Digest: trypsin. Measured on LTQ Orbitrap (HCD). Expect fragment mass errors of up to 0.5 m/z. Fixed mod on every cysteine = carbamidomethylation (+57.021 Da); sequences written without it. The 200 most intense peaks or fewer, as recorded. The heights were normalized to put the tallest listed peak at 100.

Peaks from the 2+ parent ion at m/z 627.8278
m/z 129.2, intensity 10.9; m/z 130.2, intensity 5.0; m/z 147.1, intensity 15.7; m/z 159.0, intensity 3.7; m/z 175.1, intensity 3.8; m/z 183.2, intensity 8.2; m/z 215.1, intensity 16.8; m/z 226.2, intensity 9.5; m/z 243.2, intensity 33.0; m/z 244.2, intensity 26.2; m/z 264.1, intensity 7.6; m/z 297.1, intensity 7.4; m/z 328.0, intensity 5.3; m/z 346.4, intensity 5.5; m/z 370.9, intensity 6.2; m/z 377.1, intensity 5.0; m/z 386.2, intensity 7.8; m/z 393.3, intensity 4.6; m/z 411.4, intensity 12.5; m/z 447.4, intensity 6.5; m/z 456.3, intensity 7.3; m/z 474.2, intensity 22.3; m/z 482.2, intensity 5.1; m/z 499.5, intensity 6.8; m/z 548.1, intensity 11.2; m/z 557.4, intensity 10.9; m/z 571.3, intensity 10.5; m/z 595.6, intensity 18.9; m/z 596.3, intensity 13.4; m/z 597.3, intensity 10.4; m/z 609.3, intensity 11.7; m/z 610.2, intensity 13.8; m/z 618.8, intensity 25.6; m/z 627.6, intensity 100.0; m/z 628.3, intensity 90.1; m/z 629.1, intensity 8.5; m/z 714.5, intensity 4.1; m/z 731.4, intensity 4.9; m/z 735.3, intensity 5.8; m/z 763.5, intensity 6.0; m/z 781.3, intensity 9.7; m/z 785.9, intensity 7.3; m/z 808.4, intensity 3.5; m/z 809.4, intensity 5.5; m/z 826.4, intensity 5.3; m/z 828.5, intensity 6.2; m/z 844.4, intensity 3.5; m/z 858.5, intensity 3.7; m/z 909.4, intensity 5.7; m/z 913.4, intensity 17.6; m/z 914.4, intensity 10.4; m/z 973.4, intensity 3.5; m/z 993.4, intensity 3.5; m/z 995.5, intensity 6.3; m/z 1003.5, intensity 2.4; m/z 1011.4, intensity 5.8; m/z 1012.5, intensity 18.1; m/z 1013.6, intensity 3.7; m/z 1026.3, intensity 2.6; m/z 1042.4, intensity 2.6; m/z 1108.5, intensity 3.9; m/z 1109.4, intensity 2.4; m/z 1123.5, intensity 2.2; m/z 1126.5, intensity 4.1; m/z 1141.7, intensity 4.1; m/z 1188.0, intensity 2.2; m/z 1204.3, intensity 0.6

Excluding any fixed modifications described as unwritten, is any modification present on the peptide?
No.

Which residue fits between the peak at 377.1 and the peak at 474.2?
gap=97.1; residue=proline (P); residue mass=97.1

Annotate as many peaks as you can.
b2 at 243.2, parent-H2O^2 at 618.8, y4 at 474.2, y9 at 1012.5, y8 at 913.4, a2 at 215.1, y1 at 147.1, b5 at 557.4, y1-H2O at 129.2, y10^2 at 571.3, y8 13C at 914.4, b7 at 781.3, y4-H2O at 456.3, y9-NH3 at 995.5, b7-H2O at 763.5, y7-NH3 at 809.4, y7 at 826.4, y3 at 377.1, b10 at 1108.5, y9 13C at 1013.6, y7-H2O at 808.4, b10 13C at 1109.4, y10-H2O at 1123.5

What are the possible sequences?
IEVSQSHPVMK (confidence 0.99)

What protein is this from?
Receptor for retinol uptake stra6 (stra6, F1RAX4), residues 551 to 561.

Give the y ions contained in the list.
y1, y3, y4, y7, y8, y9 and y10.

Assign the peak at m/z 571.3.
m/z: 571.3 | Ion: y10^2 | Description: the last 10 residues (EVSQSHPVMK), charge 2+